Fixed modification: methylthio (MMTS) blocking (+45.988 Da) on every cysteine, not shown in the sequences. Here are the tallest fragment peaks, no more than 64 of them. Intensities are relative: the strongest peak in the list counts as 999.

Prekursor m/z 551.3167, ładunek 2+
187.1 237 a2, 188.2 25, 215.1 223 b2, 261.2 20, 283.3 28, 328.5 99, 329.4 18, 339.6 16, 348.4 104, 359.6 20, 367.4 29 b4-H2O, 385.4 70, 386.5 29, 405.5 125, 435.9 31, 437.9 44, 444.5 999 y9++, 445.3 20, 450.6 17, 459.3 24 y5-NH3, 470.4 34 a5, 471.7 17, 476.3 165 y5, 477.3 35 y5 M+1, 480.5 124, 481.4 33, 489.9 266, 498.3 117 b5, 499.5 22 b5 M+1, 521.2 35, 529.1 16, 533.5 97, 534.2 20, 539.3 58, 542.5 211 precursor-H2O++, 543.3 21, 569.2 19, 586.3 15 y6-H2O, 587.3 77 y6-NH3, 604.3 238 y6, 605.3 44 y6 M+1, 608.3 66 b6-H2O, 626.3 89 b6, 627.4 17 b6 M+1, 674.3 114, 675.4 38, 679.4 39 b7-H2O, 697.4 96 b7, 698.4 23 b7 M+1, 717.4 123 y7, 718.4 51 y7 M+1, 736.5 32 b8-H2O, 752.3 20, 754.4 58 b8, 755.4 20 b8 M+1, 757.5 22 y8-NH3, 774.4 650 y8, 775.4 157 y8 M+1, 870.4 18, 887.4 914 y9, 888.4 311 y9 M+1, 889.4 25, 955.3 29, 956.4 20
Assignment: TIIGLQAGSNK
Probability: 0.99
Mods: none | Chemical formula: C47H84N14O16 | Calculated mass: 1100.6190 Da | Matched intensity: 76% | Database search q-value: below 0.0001 | Protein match: Transgelin (BEMITA_LOCUS6531, A0A9P0A9B9) | Residues: 155-165 | Taxon: Bemisia tabaci | Order not shown by the fragments: T1-I2, S9-K11

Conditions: Source organism: Bemisia tabaci. Sample details: material: whole adult insects; medium: cotton seedlings. enzyme=trypsin. Mass spectrometer used: LTQ Orbitrap Velos. Fragment tolerance: 0.5 m/z.